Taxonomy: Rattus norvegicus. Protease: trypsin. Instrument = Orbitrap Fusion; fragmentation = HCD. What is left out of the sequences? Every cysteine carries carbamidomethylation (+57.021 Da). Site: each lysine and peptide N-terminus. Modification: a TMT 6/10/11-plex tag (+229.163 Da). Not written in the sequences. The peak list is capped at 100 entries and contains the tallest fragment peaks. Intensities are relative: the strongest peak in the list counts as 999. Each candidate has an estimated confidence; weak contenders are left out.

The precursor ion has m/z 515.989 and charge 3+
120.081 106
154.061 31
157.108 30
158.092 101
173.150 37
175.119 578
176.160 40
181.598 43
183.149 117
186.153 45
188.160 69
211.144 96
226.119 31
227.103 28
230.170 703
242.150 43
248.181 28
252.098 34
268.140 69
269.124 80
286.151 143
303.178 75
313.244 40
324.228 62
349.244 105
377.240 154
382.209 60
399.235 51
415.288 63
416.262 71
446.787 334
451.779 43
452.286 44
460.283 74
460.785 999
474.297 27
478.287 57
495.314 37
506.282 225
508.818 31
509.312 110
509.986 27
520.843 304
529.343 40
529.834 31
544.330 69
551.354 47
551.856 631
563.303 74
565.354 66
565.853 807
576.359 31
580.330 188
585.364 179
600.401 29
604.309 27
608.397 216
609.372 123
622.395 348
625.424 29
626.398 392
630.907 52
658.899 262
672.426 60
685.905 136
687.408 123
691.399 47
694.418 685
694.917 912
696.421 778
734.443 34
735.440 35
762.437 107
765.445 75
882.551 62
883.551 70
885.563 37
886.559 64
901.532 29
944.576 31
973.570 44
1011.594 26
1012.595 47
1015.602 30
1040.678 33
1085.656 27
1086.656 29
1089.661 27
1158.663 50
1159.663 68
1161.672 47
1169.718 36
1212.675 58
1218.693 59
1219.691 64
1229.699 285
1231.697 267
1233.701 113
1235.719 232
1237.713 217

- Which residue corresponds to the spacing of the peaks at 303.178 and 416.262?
  gap=113.084; residue=leucine or isoleucine (L/I); residue mass=113.084

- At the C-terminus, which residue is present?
  R, arginine.

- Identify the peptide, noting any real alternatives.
    FEGKPLLQR (99%)

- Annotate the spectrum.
  - 175.119: y1
- 303.178: y2
- 416.262: y3
- 529.343: y4
- 626.398: y5
- 1040.678: y7
- 520.843: y7^2+
- 1169.718: y8
- 585.364: y8^2+
- 377.240: b1
- 506.282: b2
- 563.303: b3
- 460.785: b4^2+
- 509.312: b5^2+
- 565.853: b6^2+
- 622.395: b7^2+
- 157.108: y1-H2O
- 158.092: y1-NH3
- 286.151: y2-NH3
- 399.235: y3-NH3
- 609.372: y5-NH3
- 576.359: y8-H2O^2+
- 451.779: b4-H2O^2+
- 349.244: a1
- 478.287: a2
- 509.986: prec-H2O^3+
- 324.228: internal-PLL
- 452.286: internal-PLLQ
- 544.330: internal-EGK
- 625.424: internal-GKPL
- 120.081: immonium F
- 230.170: cleaved tag

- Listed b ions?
  b1, b2, b3, b4, b5, b6 and b7.

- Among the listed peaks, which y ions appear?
  y1, y2, y3, y4, y5, y7 and y8.